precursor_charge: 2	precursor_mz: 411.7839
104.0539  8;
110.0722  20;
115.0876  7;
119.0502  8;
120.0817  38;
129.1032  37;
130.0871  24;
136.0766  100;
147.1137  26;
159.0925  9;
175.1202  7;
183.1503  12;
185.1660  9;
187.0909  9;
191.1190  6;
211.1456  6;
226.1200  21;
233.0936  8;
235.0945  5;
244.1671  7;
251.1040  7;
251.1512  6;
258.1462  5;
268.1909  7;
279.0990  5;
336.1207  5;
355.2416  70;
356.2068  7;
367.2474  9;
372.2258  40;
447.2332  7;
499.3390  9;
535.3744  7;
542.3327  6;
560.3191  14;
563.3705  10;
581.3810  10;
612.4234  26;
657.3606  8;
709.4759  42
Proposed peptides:
* LPLRPVK (99%)
Modified residues: none; Monoisotopic mass: 821.5487 Da; Bonds covered: 4 of 6; Protein: Mitochondrial 54S ribosomal protein MRP49 (CAALFM_C702120CA, Q5AH35); Protein's organism: Candida albicans; Observed mass: 821.553 Da; Residues whose order the peaks leave open: R4-V6
Fragment ions:
104.0539  8 ?;
110.0722  20 ?;
115.0876  7 ?;
119.0502  8 ?;
120.0817  38 ?;
129.1032  37 y1-H2O;
130.0871  24 y1-NH3;
136.0766  100 ?;
147.1137  26 y1;
159.0925  9 ?;
175.1202  7 ?;
183.1503  12 a2;
185.1660  9 ?;
187.0909  9 ?;
191.1190  6 ?;
211.1456  6 b2;
226.1200  21 ?;
233.0936  8 ?;
235.0945  5 ?;
244.1671  7 ?;
251.1040  7 ?;
251.1512  6 ?;
258.1462  5 ?;
268.1909  7 ?;
279.0990  5 ?;
336.1207  5 ?;
355.2416  70 y6 2+;
356.2068  7 ?;
367.2474  9 PLR internal;
372.2258  40 ?;
447.2332  7 ?;
499.3390  9 y4;
535.3744  7 ?;
542.3327  6 ?;
560.3191  14 ?;
563.3705  10 PLRPV internal;
581.3810  10 ?;
612.4234  26 y5;
657.3606  8 ?;
709.4759  42 y6

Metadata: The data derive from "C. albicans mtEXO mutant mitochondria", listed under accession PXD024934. Sample source (organism): Candida albicans. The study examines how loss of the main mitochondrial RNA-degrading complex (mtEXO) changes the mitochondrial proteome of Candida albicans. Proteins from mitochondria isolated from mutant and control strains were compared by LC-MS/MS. Conditions of this sample: material: isolated mitochondria; extract: FASP trypsin digest. Proteolysis: trypsin. Which instrument and fragmentation? LTQ Orbitrap Elite and HCD.